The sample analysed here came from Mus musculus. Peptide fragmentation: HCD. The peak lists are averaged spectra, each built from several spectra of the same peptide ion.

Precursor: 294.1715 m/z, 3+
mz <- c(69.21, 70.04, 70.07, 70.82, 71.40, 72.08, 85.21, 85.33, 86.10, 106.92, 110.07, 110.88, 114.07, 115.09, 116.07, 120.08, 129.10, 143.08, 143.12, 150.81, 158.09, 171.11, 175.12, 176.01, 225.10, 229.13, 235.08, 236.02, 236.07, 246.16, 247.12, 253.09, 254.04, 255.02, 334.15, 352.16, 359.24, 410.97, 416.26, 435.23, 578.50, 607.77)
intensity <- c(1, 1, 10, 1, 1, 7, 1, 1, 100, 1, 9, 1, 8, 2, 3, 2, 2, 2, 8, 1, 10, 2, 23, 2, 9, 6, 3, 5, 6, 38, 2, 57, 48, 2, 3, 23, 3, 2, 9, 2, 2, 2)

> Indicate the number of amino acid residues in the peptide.
8 residues in total.

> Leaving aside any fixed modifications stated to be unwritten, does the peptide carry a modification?
No.

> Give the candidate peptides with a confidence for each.
DHVLGLAR - 99%

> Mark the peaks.
175.12 is y(1) | 246.16 is y(2) | 359.24 is y(3) | 416.26 is y(4) | 253.09 is b(2) | 352.16 is b(3) | 158.09 is y(1)-NH3 | 229.13 is y(2)-NH3 | 235.08 is b(2)-H2O | 334.15 is b(3)-H2O | 225.10 is a(2) | 143.12 is internal-LG-CO | 171.11 is internal-LG | 72.08 is imm. V | 86.10 is imm. L/I | 110.07 is imm. H

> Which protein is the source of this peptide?
Complement C3 (C3, P01027), residues 741 to 748.

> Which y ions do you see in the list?
y1, y2, y3 and y4.

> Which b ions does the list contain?
b2 and b3.

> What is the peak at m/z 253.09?
Peak at m/z 253.09, assigned b(2): the first 2 residues (DH), charge 1+.